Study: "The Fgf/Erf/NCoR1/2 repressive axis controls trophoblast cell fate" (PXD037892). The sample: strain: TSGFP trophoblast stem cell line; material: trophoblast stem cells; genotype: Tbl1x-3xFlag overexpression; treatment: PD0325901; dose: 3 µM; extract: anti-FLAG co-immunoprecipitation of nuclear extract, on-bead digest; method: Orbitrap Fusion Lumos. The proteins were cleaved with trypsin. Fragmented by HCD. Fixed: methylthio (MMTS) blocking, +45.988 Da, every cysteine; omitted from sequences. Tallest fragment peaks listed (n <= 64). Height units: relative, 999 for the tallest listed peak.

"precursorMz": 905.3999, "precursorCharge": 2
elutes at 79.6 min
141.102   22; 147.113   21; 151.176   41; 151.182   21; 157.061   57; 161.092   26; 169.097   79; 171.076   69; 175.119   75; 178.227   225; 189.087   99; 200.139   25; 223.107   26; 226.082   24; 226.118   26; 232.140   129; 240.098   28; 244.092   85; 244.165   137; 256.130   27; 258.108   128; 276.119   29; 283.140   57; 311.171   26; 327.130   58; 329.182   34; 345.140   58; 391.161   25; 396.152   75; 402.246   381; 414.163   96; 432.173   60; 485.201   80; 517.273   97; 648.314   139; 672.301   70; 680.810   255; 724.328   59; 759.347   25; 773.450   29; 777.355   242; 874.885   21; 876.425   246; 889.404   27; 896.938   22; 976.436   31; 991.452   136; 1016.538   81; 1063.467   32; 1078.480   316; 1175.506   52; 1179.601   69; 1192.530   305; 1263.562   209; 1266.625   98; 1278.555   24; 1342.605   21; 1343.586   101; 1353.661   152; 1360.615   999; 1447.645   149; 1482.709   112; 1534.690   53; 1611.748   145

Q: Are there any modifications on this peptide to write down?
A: No reportable modification.

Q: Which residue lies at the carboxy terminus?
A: Residue: arginine (R).

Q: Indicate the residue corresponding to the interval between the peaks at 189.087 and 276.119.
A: Observed 87.032, residue mass 87.032, matched to serine (S).

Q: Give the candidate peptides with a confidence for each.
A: TSSSSPANSDVEMDGIGR
P(correct): 99%
Other candidates: n/a

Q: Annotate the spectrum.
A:
  175.12 y1
  232.14 y2
  402.25 y4
  517.27 y5
  648.31 y6
  777.36 y7
  876.43 y8
  991.45 y9
  1078.48 y10
  1192.53 y11
  1263.56 y12
  1360.62 y13
  680.81 y13²⁺
  1447.65 y14
  724.33 y14²⁺
  1534.69 y15
  189.09 b2
  276.12 b3
  759.35 y7-H2O
  1175.51 y11-NH3
  1342.61 y13-H2O
  1343.59 y13-NH3
  672.30 y13-NH3²⁺
  171.08 b2-H2O
  258.11 b3-H2O
  345.14 b4-H2O
  432.17 b5-H2O
  161.09 a2
  141.10 int. PA-CO
  169.10 int. PA
  256.13 int. SPA
  283.14 int. PAN
  485.20 int. PANSD
Apparently also in the isolation window: AKEESSYNETELLAAR/2 at m/z 905.95, with b2 200.14, b3 329.18, y7 773.45, y9 1016.54, y10 1179.60, y11 1266.63, y12 1353.66, y13 1482.71, y14 1611.75